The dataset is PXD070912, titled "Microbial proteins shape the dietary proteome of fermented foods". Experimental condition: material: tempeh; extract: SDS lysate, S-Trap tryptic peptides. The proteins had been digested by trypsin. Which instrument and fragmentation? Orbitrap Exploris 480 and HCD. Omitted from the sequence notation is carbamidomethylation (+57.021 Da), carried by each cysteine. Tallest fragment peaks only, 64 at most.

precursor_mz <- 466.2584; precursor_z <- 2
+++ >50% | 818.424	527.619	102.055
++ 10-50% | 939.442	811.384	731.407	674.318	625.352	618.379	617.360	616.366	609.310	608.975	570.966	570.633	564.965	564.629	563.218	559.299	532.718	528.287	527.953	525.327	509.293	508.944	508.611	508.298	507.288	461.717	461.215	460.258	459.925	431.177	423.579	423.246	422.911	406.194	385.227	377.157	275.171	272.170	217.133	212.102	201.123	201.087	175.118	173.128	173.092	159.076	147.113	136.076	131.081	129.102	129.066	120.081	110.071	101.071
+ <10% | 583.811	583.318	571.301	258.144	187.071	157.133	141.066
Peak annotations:
- y1 +K, 147.113
- y2 +Q, 275.171
- y5 +DLL, 616.366
- y7 +SD, 818.424
- b2 +LS, 201.123
- b4 +DD, 431.177
- y1-18, 129.102
- y2-17, 258.144
- a2, 173.128
- Q immonium, 101.071
Sequence: LSDDLLQK 0.99
Mods: none
Molecular formula: C40H70N10O15
Theoretical neutral mass: 930.5022 Da
Intensity explained: 22%
Backbone bonds with an ion: 6 of 7
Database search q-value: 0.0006
Measured neutral mass: 930.502 Da